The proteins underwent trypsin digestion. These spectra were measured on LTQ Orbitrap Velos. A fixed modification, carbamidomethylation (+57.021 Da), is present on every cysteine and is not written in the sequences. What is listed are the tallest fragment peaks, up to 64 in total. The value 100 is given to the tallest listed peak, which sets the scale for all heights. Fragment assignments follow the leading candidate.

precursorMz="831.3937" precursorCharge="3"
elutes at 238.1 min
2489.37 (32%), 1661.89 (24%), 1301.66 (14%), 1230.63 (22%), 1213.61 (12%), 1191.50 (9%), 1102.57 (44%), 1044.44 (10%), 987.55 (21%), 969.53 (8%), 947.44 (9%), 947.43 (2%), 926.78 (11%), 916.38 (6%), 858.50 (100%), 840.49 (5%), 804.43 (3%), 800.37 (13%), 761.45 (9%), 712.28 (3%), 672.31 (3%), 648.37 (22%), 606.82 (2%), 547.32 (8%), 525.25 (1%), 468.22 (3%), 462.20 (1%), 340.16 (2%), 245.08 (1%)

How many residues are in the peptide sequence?
23 amino acid residues.

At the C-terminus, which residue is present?
Arginine [R].

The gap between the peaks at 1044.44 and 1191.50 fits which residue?
The step is 147.06; phenylalanine (F) has residue mass 147.07 and matches it.

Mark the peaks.
mz,ion
858.50,y8
1102.57,y10
648.37,y6
1230.63,y11
987.55,y9
1301.66,y12
1213.61,y11-NH3
1044.44,b10
1191.50,b11
761.45,y7
969.53,y9-H2O
547.32,y5
916.38,b9
840.49,y8-H2O
468.22,internal-PGGQQ
712.28,b7
340.16,internal-PGGQ
606.82,y11-H2O++
245.08,b2
462.20,internal-FAQD

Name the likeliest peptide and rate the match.
DEPGGQQGFQFAQDEPITGTITR - 99%

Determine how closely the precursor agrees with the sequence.
The m/z calculates to 831.3945, so the error is -0.9 ppm.